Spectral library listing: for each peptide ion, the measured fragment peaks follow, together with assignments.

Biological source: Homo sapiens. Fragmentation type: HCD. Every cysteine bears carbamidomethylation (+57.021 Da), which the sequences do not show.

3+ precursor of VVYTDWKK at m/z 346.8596
101.108 12 imm(K)
102.055 36
104.053 13
107.050 10
110.072 14
119.050 43
120.081 66
129.066 13
129.102 308 y1-H2O
130.065 23
130.087 130 y1-NH3
132.081 19
136.076 999 imm(Y)
141.102 21
147.113 197 y1
158.060 11
159.092 152 imm(W)
163.087 14
170.060 43
171.149 415 a2
172.133 19
174.055 23
175.119 30
183.113 32
189.160 61
192.102 110
199.144 83 b2
201.124 506
212.140 11
215.139 13
217.082 13 int(TD)
222.634 63 y3-NH3(2+)
229.119 38
231.147 46 y3(2+)
235.144 244 int(VY-CO)
237.124 125 int(YT-CO)
240.098 26
240.134 10
241.634 13
247.108 22 int(YT-H2O)
257.161 15
257.197 19 y2-H2O
258.145 40
263.139 52 int(VY)
265.119 41 int(YT)
268.641 22
270.160 11
274.119 13 int(DW-CO)
275.171 15
275.208 120 y2
276.637 13
277.086 10
278.153 16
284.103 13
285.150 11
289.666 15
294.657 16
298.155 69
300.191 22
302.114 28 int(DW)
308.161 16
315.182 101 int(WK)
318.202 14
325.186 16
329.181 11
333.192 18
339.185 26 y5(2+)
359.192 13
362.135 31 int(YTD-H2O)
380.145 37 int(YTD)
401.239 35
403.161 35 int(TDW)
403.199 10
411.711 23 y6-H2O(2+)
412.201 23 y6-NH3(2+)
420.716 98 y6(2+)
423.191 55
430.209 25 int(DWK)
448.219 60
461.248 11 y7-H2O(2+)
461.287 168 y3
465.239 183
470.251 15 y7(2+)
524.308 15
531.257 13 int(TDWK)
538.229 17
565.311 19
576.315 171 y4
588.309 35
659.352 26 y5-H2O
677.363 411 y5
687.348 17
712.330 13
822.414 32 y6-H2O
840.426 139 y6
Probability: 0.99

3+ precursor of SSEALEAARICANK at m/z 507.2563
143.118 228
146.060 120
147.076 451 a2
147.113 444 y1
155.118 55
157.061 176 b2-H2O
157.134 159 int(AL-CO)
163.086 60
171.076 94
173.092 96 int(EA-CO)
174.055 522
175.071 312 b2
175.119 123
183.112 92
185.092 149
185.129 130 int(AL)
187.144 95
189.087 164 int(SE-CO)
199.071 123 int(SE-H2O)
201.087 170 int(EA)
201.123 94
215.139 130 int(LE-CO)
217.082 171 int(SE)
223.107 54
226.118 91
226.155 99
229.117 52
243.134 157 int(LE)
244.129 99 y2-NH3
246.180 284
256.201 94
261.155 100 y2
286.103 266 b3-H2O
288.117 125 int(SEA)
290.153 125
304.113 58 b3
306.696 118
314.170 107 int(EAL)
332.192 90 y3
386.208 132
419.208 57
435.743 55
448.220 50
451.248 206
452.249 260 y8(2+)
466.236 56
471.934 107
472.272 142
492.223 140 y4
510.266 144
516.767 505 y9(2+)
533.294 96
541.298 55
548.297 53
549.797 157
554.264 169
564.067 178
571.357 390
573.308 639 y10(2+)
586.277 146 b11-NH3(2+)
591.962 162
600.325 109
603.310 127
608.827 999 y11(2+)
611.825 208
618.303 102
630.815 105
631.315 107
642.818 92
643.323 154
661.353 169
664.344 234 y12-H2O(2+)
665.335 120
668.370 106
673.349 739 y12(2+)
708.351 56 y13-NH3(2+)
716.869 201 y13(2+)
726.336 91
730.376 54
744.384 53 y6-NH3
754.383 128
771.410 326
815.426 109 y7-NH3
832.439 115 y7
870.476 99
885.469 59
886.443 156
887.429 112
903.479 310 y8
904.469 194
910.502 90
956.500 92
989.560 53
990.566 57
999.509 111
1014.503 56 y9-H2O
1015.506 102 y9-NH3
1032.523 371 y9
1058.549 51
1145.619 54 y10
Probability: 0.99